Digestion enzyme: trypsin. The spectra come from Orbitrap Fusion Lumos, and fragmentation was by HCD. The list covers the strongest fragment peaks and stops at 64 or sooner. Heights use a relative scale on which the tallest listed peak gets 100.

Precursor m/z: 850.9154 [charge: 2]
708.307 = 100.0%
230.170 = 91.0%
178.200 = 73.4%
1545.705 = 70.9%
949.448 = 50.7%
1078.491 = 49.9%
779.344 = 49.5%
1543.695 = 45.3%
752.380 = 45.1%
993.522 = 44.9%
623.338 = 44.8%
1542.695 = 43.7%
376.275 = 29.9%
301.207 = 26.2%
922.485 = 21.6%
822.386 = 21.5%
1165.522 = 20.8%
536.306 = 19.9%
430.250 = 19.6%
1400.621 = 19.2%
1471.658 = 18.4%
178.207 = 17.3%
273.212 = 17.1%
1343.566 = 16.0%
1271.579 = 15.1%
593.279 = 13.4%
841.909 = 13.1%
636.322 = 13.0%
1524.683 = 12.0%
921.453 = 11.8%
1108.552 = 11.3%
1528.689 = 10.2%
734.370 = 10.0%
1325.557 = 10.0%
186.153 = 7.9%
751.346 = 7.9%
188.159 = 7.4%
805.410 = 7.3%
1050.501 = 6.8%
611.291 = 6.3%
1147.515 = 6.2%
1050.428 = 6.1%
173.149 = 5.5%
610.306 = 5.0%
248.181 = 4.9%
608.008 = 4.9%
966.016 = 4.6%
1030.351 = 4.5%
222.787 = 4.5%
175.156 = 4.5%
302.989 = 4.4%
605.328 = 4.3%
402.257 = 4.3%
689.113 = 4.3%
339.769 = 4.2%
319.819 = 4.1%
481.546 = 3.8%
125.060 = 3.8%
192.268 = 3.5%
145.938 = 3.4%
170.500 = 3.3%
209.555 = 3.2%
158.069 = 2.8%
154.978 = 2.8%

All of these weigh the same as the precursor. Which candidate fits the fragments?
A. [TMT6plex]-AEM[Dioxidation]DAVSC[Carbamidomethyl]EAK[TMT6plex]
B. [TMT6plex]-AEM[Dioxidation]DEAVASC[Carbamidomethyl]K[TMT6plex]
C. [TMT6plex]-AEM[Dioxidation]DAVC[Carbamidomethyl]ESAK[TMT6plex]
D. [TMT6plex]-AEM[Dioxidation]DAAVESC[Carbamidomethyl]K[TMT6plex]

D, namely [TMT6plex]-AEM[Dioxidation]DAAVESC[Carbamidomethyl]K[TMT6plex].

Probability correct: 0.90
Annotation: 230.17 (whole tag); 273.21 (a1+); 301.21 (b1+); 376.28 (y1+); 402.26 (a2+); 430.25 (b2+); 536.31 (y2+); 593.28 (b3+); 605.33 (y3-H2O+); 623.34 (y3+); 708.31 (b4+); 734.37 (y4-H2O+); 751.35 (a5+); 752.38 (y4+); 779.34 (b5+); 841.91 (precursor-H2O++); 921.45 (a7+); 922.49 (y6+); 949.45 (b7+); 993.52 (y7+); 1050.50 (a8+); 1078.49 (b8+); 1108.55 (y8+); 1147.52 (b9-H2O+); 1165.52 (b9+); 1271.58 (y9+); 1325.56 (b10+); 1400.62 (y10+)